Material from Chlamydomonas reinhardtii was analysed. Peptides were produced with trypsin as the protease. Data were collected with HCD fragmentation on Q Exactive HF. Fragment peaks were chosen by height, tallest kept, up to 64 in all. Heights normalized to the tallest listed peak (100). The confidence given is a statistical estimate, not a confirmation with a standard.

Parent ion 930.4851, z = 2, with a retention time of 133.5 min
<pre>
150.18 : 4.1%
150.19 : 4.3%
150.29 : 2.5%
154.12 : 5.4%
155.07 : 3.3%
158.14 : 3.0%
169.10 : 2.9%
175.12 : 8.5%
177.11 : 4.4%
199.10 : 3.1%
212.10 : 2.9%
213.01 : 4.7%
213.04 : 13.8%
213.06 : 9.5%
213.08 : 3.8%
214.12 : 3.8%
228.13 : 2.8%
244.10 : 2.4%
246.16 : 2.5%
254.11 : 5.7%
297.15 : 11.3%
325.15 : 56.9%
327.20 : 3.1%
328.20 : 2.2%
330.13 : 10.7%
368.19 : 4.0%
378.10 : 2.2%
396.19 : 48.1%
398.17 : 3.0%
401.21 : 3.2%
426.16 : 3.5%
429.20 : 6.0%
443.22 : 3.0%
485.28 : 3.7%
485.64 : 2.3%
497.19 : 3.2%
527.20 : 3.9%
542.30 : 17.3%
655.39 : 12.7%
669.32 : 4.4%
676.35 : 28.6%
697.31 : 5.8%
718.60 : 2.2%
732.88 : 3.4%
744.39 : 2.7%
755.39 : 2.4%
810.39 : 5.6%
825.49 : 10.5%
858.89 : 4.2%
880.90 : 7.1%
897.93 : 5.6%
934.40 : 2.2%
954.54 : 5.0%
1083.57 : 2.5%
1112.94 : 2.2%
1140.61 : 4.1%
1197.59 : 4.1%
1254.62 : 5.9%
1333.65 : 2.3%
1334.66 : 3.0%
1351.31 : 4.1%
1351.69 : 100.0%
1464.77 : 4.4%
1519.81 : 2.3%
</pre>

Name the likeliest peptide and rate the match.
1. (pyro)-QAAAALPGGGEEGILGPAAAR (0.99)

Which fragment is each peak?
1351.69 = y(15); 325.15 = b(4); 396.19 = b(5); 676.35 = y(15) 2+; 542.30 = y(6); 655.39 = y(7); 297.15 = a(4); 825.49 = y(9); 175.12 = y(1); 429.20 = internal EEGI; 254.11 = b(3); 954.54 = y(10); 1464.77 = y(16); 1140.61 = y(12); 368.19 = a(5); 214.12 = internal AAA; 485.28 = y(5); 327.20 = internal AAAL; 1334.66 = y(15)-NH3; 398.17 = internal PGGGE; 212.10 = internal PGG; 169.10 = internal PA; 1083.57 = y(11); 246.16 = y(2)

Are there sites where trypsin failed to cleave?
No missed sites.

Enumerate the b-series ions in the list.
b3, b4 and b5.